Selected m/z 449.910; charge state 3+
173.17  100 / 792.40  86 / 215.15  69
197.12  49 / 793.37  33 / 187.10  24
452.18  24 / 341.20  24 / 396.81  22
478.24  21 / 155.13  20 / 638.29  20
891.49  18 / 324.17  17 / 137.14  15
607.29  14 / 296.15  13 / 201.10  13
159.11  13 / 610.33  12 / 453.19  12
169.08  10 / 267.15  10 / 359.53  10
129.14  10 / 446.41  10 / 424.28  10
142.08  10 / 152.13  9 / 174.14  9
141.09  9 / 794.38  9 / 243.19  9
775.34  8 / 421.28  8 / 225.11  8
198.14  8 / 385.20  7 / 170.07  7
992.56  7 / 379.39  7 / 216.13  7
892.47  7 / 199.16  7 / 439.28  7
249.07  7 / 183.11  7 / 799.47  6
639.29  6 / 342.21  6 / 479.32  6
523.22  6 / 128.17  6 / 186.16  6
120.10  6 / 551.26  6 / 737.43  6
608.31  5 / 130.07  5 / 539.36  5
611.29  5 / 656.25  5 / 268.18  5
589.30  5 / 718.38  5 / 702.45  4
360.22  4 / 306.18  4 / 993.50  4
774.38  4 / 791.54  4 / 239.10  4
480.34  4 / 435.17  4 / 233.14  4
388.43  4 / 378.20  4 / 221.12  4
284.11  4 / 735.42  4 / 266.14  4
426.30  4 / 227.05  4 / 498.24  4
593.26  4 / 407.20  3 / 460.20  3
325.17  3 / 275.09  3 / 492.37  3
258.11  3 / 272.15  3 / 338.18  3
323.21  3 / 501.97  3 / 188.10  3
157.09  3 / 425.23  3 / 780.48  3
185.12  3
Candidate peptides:
- ELLTVGQEHWK[Label:13C(6)15N(2)]	0.99
Mods: a heavy SILAC label on K11; Monoisotopic mass: 1346.7074 Da; Matched intensity: 42%; Bonds covered: 10 of 10; Protein: Sorting nexin-9 (SNX9, Q9Y5X1); Protein's organism: Homo sapiens; Neutral mass: 1346.708 Da
Identified fragments:
y6 792.40
a2 215.15
y6 13C 793.37
y2 341.20
y6++ 396.81
y3 478.24
y1 155.13
y7 891.49
y2-NH3 324.17
y1-H2O 137.14
y4 607.29
imm. W 159.11
y10++ 610.33
y7++ 446.41
b2 243.19
y6-NH3 775.34
b2-H2O 225.11
y8 992.56
y7 13C 892.47
b4-H2O 439.28
y3 13C 479.32
y4 13C 608.31
y4-H2O 589.30
y8 13C 993.50
y5 735.42
b3-H2O 338.18
y2-H2O 323.21

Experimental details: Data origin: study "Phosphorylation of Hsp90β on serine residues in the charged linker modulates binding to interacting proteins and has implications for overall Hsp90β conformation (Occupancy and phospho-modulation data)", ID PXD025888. The sample analysed here came from Homo sapiens. Which instrument? Orbitrap Fusion. Fragment masses are of low resolution, good to about 0.5 m/z.